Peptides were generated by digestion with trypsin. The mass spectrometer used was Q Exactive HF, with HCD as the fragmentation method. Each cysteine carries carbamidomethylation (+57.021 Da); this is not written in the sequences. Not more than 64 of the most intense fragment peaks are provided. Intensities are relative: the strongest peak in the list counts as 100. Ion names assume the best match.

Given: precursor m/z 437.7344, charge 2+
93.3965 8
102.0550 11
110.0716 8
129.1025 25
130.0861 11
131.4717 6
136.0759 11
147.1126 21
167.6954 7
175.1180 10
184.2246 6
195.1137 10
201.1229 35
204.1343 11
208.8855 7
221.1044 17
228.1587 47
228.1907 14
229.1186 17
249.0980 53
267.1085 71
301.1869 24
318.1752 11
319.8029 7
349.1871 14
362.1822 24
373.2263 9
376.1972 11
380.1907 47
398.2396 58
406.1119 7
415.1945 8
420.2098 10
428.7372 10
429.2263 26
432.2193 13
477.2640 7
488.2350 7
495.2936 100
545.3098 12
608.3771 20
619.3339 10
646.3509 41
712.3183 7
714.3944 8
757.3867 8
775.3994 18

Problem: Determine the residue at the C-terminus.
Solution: K, lysine.

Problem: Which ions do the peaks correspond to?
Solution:
ion	m/z
y1 +K	147.1126
y2 +G	204.1343
y3 +N	318.1752
y4 +N	432.2193
y5 +I	545.3098
y6 +T	646.3509
y7 +E	775.3994
b2 +VE	229.1186
y1-H2O	129.1025
y1-NH3	130.0861
y4-NH3	415.1945
y7-H2O	757.3867
a2	201.1229
precursor-NH3^2+	429.2263
E immonium	102.0550

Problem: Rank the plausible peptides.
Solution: VETINNGK
Chance of being right: 0.99
Competing matches: none found
Probable second peptide in the scan: EHLPPPGK (2+, m/z 437.74): b2 267.1085, y3 301.1869, b3 380.1907, y4 398.2396, y5 495.2936, y6 608.3771